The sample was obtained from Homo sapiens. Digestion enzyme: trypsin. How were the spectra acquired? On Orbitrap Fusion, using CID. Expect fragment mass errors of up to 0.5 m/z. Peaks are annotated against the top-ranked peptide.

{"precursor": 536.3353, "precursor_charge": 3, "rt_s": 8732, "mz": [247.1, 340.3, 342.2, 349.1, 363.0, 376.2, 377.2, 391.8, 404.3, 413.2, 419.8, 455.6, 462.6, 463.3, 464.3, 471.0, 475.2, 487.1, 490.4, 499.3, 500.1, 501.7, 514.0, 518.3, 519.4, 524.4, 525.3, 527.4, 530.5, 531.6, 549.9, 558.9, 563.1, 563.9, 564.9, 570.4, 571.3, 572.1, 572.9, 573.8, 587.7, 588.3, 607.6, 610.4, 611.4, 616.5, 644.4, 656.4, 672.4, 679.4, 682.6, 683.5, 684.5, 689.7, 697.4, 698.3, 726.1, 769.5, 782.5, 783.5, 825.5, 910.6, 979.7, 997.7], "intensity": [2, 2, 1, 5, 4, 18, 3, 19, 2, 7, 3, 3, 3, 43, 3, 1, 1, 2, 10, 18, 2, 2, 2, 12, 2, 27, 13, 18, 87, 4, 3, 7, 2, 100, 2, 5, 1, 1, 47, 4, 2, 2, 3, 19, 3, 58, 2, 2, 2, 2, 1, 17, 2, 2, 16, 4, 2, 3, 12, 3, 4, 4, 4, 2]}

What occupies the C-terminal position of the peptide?
It is lysine (K).

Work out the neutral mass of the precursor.
1605.984 Da, where the mass equals 3 times (m/z − 1.00728).

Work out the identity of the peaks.
376.2 = y1 +K[TMT6plex]; 463.3 = y2 +S; 610.4 = y3 +F; 697.4 = y4 +S; 825.5 = y5 +Q; 413.2 = y5++; 570.4 = b4; 683.5 = b5 +L; 782.5 = b6 +V; 391.8 = b6++; 910.6 = b7 +Q; 499.3 = b8++ +S; 572.9 = b9++ +F; 616.5 = b10++ +S; 679.4 = y4-H2O; 404.3 = y5-H2O++; 490.4 = b8-H2O++; 563.9 = b9-H2O++; 530.5 = prec-H2O+++; 377.2 = y1 iso1; 464.3 = y2 iso1; 571.3 = b4 iso1; 684.5 = b5 iso1; 698.3 = y4 iso1; 783.5 = b6 iso1

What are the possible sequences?
#1 [TMT6plex]-VGALLVQSFSK[TMT6plex], very strong, 99%

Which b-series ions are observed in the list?
b4, b5, b6, b7, b8, b9 and b10.